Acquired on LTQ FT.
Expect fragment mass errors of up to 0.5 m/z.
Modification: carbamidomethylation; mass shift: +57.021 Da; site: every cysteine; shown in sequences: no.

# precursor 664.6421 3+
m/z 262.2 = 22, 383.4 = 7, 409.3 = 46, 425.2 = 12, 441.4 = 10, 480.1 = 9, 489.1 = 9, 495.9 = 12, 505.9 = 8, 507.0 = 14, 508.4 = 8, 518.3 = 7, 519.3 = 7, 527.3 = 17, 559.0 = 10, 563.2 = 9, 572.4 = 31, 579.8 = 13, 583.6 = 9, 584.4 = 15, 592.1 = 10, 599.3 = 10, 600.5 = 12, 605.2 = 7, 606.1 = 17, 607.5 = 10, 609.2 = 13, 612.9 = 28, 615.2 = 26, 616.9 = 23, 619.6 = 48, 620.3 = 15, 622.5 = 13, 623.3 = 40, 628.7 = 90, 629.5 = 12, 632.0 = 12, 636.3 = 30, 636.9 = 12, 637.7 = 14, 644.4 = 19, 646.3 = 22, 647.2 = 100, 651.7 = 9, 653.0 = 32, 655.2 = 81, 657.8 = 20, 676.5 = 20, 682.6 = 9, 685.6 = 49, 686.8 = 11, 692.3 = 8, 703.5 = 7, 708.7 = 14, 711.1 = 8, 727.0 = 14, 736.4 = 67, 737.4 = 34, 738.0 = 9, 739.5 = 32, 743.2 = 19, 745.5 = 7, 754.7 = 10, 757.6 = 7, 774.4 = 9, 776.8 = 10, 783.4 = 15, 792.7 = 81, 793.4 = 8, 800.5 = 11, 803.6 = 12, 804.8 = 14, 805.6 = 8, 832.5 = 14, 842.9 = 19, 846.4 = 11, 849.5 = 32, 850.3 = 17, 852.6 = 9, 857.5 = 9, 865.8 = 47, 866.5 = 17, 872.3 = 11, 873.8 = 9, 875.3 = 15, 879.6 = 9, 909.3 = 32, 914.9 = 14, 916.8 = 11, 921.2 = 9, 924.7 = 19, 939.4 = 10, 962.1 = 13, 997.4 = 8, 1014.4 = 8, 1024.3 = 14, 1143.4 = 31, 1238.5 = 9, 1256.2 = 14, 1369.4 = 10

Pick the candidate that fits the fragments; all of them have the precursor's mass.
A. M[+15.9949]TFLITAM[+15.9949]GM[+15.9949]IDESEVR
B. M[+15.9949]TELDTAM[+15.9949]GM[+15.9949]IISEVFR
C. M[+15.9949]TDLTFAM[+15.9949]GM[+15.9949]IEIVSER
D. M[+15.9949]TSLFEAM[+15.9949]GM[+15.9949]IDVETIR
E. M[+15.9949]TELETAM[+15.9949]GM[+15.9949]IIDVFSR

M[+15.9949]TELETAM[+15.9949]GM[+15.9949]IIDVFSR (E). Matched b and y fragment ions: 5 for A, 5 for B, 1 for C, 3 for D and 18 for E.

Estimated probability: 0.99
Peak assignments: 628.7 [b11²⁺], 792.7 [b14²⁺], 736.4 [y6], 685.6 [b12²⁺], 865.8 [b15²⁺], 409.3 [y3], 623.3 [y5], 737.4 [y6 M+1], 909.3 [b16²⁺], 849.5 [y7], 572.4 [b10²⁺], 1143.4 [b10], 636.3 [y11²⁺], 262.2 [y2], 676.5 [b12-H2O²⁺], 527.3 [y9²⁺], 620.3 [b5], 425.2 [y7²⁺], 686.8 [y12²⁺], 939.4 [b8], 1238.5 [b11-H2O], 508.4 [y4], 605.2 [y5-H2O], 518.3 [y9-H2O²⁺]